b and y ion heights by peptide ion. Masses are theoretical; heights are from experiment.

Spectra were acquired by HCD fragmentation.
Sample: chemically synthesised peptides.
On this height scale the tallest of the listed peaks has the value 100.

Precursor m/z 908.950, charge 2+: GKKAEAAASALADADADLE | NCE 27
148.060|5 (y1),
186.124|4 (b2),
261.145|18 (y2),
314.219|3 (b3),
376.171|4 (y3),
385.256|4 (b4),
443.243|2 (b10²⁺),
447.209|5 (y4),
499.785|3 (b11²⁺),
514.298|7 (b5),
535.304|4 (b12²⁺),
562.235|3 (y5),
585.336|10 (b6),
592.817|12 (b13²⁺),
628.336|8 (b14²⁺),
633.273|6 (y6),
656.373|13 (b7),
685.849|26 (b15²⁺),
721.368|18 (b16²⁺),
727.410|17 (b8),
748.300|3 (y7),
778.881|100 (b17²⁺),
814.442|9 (b9),
819.337|6 (y8),
835.423|50 (b18²⁺),
885.479|15 (b10),
932.421|4 (y9),
998.563|21 (b11),
1003.458|2 (y10),
1069.600|16 (b12),
1090.490|2 (y11),
1161.527|1 (y12),
1184.627|10 (b13),
1255.664|7 (b14),
1370.691|6 (b15),
1441.728|4 (b16),
1556.755|6 (b17)

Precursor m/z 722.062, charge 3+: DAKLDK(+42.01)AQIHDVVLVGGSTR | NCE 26
175.119|2 (y1),
187.071|2 (b2),
315.166|9 (b3),
420.220|7 (y4),
428.250|19 (b4),
456.743|1 (b8²⁺),
477.242|39 (y5),
543.277|10 (b5),
570.312|23 (y11²⁺),
576.310|35 (y6),
581.814|19 (b10²⁺),
626.854|5 (y12²⁺),
639.328|57 (b11²⁺),
688.862|49 (b12²⁺),
689.394|54 (y7),
713.383|13 (b6),
726.402|17 (y14²⁺),
738.396|47 (b13²⁺),
784.420|2 (b7),
788.462|41 (y8),
794.938|29 (b14²⁺),
811.455|30 (y15²⁺),
844.473|11 (b15²⁺),
868.968|76 (y16²⁺),
872.983|3 (b16²⁺),
887.531|20 (y9),
912.479|7 (b8),
925.510|100 (y17²⁺),
989.558|9 (y18²⁺),
1002.558|34 (y10),
1025.563|15 (b9),
1139.617|14 (y11)

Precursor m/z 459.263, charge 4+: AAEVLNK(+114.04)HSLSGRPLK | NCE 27
143.081|59 (b2),
147.113|9 (y1),
260.197|1 (y2),
272.124|23 (b3),
329.206|2 (y6²⁺),
332.198|2 (y9³⁺),
357.250|4 (y3),
371.193|4 (b4),
385.748|2 (y7²⁺),
393.216|2 (b10³⁺),
412.911|4 (y10³⁺),
429.264|10 (y8²⁺),
450.925|22 (y11³⁺),
488.620|65 (y12³⁺),
497.793|18 (y9²⁺),
521.642|69 (y13³⁺),
525.618|2 (b14³⁺),
564.657|27 (y14³⁺),
570.372|7 (y5),
588.336|31 (y15³⁺),
618.862|25 (y10²⁺),
657.404|29 (y6),
675.884|82 (y11²⁺),
732.426|100 (y12²⁺),
770.488|8 (y7),
781.960|24 (y13²⁺),
787.924|2 (b14²⁺),
846.481|2 (y14²⁺),
857.520|11 (y8),
994.579|4 (y9)

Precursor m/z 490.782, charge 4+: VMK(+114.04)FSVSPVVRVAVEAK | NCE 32
147.113|22 (y1),
218.150|37 (y2),
231.116|8 (b2),
347.193|4 (y3),
356.557|25 (y10³⁺),
436.272|6 (y8²⁺),
446.261|3 (y4),
447.231|2 (b7²⁺),
473.254|8 (b3),
485.806|22 (y9²⁺),
534.332|100 (y10²⁺),
577.337|7 (y15³⁺),
577.848|76 (y11²⁺),
616.366|3 (y6),
620.322|3 (b4),
621.017|5 (y16³⁺),
627.382|12 (y12²⁺),
670.898|24 (y13²⁺),
707.354|10 (b5),
744.433|13 (y14²⁺),
806.423|5 (b6),
871.536|4 (y8),
970.604|3 (y9),
1067.657|5 (y10)

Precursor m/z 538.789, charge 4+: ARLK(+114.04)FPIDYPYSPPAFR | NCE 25
175.119|3 (y1),
245.642|8 (y4²⁺),
294.169|100 (y5²⁺),
337.685|8 (y6²⁺),
365.722|10 (b5²⁺),
393.224|5 (y3),
414.248|5 (b6²⁺),
467.743|6 (y8²⁺),
470.790|2 (b7²⁺),
490.277|88 (y4),
528.303|7 (b8²⁺),
583.367|5 (b4),
587.330|66 (y5),
609.835|45 (b9²⁺),
658.362|42 (b10²⁺),
674.362|27 (y6),
711.856|3 (y12²⁺),
730.436|8 (b5),
739.893|29 (b11²⁺),
783.409|42 (b12²⁺),
837.425|4 (y7),
934.478|5 (y8),
940.573|5 (b7),
1055.600|5 (b8),
1218.663|10 (b9)

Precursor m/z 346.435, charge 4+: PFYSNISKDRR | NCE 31
166.114|24 (y2²⁺),
175.119|38 (y1),
223.627|8 (y3²⁺),
245.128|44 (b2),
287.675|12 (y4²⁺),
331.191|100 (y5²⁺),
387.733|35 (y6²⁺),
408.192|19 (b3),
429.226|10 (y10³⁺),
444.754|7 (y7²⁺),
446.247|3 (y3),
488.270|31 (y8²⁺),
495.224|9 (b4),
569.802|13 (y9²⁺),
609.267|4 (b5),
661.374|2 (y5)

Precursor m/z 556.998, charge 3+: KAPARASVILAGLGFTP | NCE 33
116.071|100 (y1),
200.139|4 (b2),
217.118|29 (y2),
391.238|3 (b8²⁺),
447.780|6 (b9²⁺),
504.322|13 (b10²⁺),
539.840|13 (b11²⁺),
568.351|59 (b12²⁺),
624.893|16 (b13²⁺),
653.404|45 (b14²⁺),
682.399|2 (b7),
726.938|13 (b15²⁺),
777.462|4 (b16²⁺),
781.468|5 (b8),
894.552|8 (b9),
1007.636|7 (b10),
1078.673|6 (b11),
1135.695|11 (b12),
1248.779|3 (b13),
1305.800|5 (b14)

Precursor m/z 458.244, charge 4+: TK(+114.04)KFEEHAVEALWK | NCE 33
147.113|79 (y1),
223.642|6 (y3²⁺),
333.192|100 (y2),
344.193|11 (b2),
446.276|38 (y3),
477.264|15 (y8²⁺),
507.754|30 (b7²⁺),
517.313|45 (y4),
541.785|13 (y9²⁺),
543.272|40 (b8²⁺),
592.807|12 (b9²⁺),
606.306|12 (y10²⁺),
646.356|86 (y5),
657.328|16 (b10²⁺),
679.841|29 (y11²⁺),
692.846|9 (b11²⁺),
743.888|34 (y12²⁺),
745.424|34 (y6),
816.461|34 (y7)

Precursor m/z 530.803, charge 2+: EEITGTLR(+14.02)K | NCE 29
259.092|61 (b2),
294.695|3 (y5²⁺),
317.230|3 (y2),
345.219|25 (y6²⁺),
372.177|8 (b3),
401.761|33 (y7²⁺),
430.314|6 (y3),
466.282|9 (y8²⁺),
473.224|3 (b4),
588.383|60 (y5),
689.430|100 (y6),
802.515|39 (y7),
914.494|3 (b8),
931.557|1 (y8)

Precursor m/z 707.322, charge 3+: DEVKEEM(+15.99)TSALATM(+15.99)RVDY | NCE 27
182.081|36 (y1),
245.077|40 (b2),
297.108|28 (y2),
344.145|12 (b3),
400.684|8 (y6²⁺),
436.203|8 (y7²⁺),
439.184|12 (b7²⁺),
489.708|16 (b8²⁺),
492.745|12 (y8²⁺),
533.224|12 (b9²⁺),
552.278|12 (y4),
568.742|12 (b10²⁺),
601.283|8 (b5),
625.284|12 (b11²⁺),
699.313|24 (y5),
730.325|12 (b6),
800.361|88 (y6),
862.895|8 (b15²⁺),
871.398|100 (y7),
877.361|16 (b7),
912.429|24 (b16²⁺),
938.445|12 (y16²⁺),
969.943|28 (b17²⁺),
978.408|8 (b8),
984.482|36 (y8),
1055.519|20 (y9),
1065.440|8 (b9),
1136.478|40 (b10),
1142.551|4 (y10)

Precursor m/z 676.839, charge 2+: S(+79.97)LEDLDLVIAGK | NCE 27
147.113|22 (y1),
204.134|33 (y2),
275.171|59 (y3),
281.090|17 (b2),
388.255|48 (y4),
410.132|16 (b3),
487.324|24 (y5),
525.159|8 (b4),
536.798|5 (y10²⁺),
600.408|16 (y6),
715.435|93 (y7),
828.519|43 (y8),
943.546|100 (y9),
1072.589|66 (y10)

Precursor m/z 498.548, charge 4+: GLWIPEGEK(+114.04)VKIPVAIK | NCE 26
147.113|2 (y1),
171.113|11 (b2),
264.181|3 (y5²⁺),
331.234|2 (y3),
357.192|10 (b3),
432.606|1 (y11³⁺),
470.276|4 (b4),
507.971|88 (y13³⁺),
527.355|7 (y5),
545.666|15 (y14³⁺),
555.374|2 (y9²⁺),
567.329|1 (b5),
607.693|2 (y15³⁺),
648.406|15 (y11²⁺),
712.927|6 (y12²⁺),
761.454|100 (y13²⁺),
817.996|1 (y14²⁺)

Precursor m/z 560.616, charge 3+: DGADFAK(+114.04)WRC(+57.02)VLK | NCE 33
147.113|22 (y1),
173.056|70 (b2),
244.093|22 (b3),
260.197|15 (y2),
338.202|1 (y5²⁺),
359.120|10 (b4),
359.265|1 (y3),
431.242|8 (y6²⁺),
506.188|1 (b5),
519.296|4 (y4),
552.311|20 (y7²⁺),
587.829|50 (y8²⁺),
661.364|66 (y9²⁺),
675.397|6 (y5),
718.877|100 (y10²⁺),
754.396|32 (y11²⁺),
782.906|11 (y12²⁺),
861.476|13 (y6),
1103.614|4 (y7),
1174.651|3 (y8)